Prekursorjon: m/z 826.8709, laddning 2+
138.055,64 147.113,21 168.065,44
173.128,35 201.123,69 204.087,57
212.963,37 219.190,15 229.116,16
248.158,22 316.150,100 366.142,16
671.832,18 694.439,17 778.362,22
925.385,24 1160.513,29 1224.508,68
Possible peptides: {"SLDIGNQM[Oxidation]NASEETK": 0.90}
Elemental formula: C65H109N19O29S
Mass error: -5.3 ppm
Bonds covered: 7 of 14
Protein match: SCY1-like protein 2 (SCYL2, A6QLN8)
Organism: Bos taurus
Measured neutral mass: 1651.727 Da
Stretches of unproven order: S1-L2, G5-Q7, N9-E13
Peak identities:
- 147.113: y1
- 173.128: a2
- 201.123: b2
- 229.116: int(LD)
- 248.158: y2
- 316.150: b3
- 778.362: y7
- 925.385: y8
- 1160.513: y11-CH4SO
- 1224.508: y11

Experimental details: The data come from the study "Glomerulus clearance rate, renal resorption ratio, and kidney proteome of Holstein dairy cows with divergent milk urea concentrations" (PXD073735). Species: Bos taurus. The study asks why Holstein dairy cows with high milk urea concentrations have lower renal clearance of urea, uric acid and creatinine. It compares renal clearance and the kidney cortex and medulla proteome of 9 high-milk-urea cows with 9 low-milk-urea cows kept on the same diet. Conditions of this sample: strain: German Holstein; material: kidney cortex and medulla; medium: total mixed ration, 15% crude protein. Digest: trypsin. Instrument: Q Exactive HF.